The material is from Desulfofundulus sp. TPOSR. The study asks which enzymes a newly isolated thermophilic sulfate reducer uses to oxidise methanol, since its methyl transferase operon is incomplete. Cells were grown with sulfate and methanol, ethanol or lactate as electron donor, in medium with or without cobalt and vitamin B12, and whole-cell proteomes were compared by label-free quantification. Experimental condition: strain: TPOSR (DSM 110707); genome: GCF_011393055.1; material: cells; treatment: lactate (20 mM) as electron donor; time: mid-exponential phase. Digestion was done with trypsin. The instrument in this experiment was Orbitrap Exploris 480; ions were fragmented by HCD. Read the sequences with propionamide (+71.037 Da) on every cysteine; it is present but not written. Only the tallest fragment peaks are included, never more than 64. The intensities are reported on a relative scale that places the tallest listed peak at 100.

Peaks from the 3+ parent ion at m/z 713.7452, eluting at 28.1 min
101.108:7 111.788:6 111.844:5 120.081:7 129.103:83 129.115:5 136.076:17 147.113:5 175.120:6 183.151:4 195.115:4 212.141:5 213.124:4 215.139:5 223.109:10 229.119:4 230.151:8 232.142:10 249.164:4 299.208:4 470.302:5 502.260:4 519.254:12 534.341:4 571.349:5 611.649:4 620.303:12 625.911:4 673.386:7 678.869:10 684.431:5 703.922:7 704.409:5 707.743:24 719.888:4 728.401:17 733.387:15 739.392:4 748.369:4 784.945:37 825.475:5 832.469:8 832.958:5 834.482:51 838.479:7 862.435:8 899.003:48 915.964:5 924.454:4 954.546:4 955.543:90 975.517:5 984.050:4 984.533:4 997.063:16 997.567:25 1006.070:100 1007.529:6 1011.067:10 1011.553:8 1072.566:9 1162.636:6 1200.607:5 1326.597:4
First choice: KTLEVLVRQPLELTGTEGR
Confidence: near certain, 99%
Modified residues: none | Precursor error: +3.7 ppm | Intensity explained: 70% | Cleavages seen: 16 of 18 | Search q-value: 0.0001 | Observed mass: 2138.214 Da | Order not shown by the fragments: G15-E17
Annotation:
a1 101.108
imm R 129.115
y1 175.120
b2-H2O 212.141
b2-NH3 213.124
int(TL) 215.139
y4-NH3^2+ 223.109
int(EV) 229.119
b2 230.151
y2 232.142
b8^2+ 470.302
y5 519.254
b9^2+ 534.341
b5 571.349
y6 620.303
y12^2+ 678.869
b6 684.431
b12^2+ 703.922
p-H2O^3+ 707.743
y13-NH3^2+ 719.888
y13^2+ 728.401
y7 733.387
y14^2+ 784.945
y15-H2O^2+ 825.475
y15^2+ 834.482
y8 862.435
y16^2+ 899.003
b17^2+ 954.546
y17^2+ 955.543
y9 975.517
y18-H2O^2+ 997.063
y18-NH3^2+ 997.567
y18^2+ 1006.070
y10 1072.566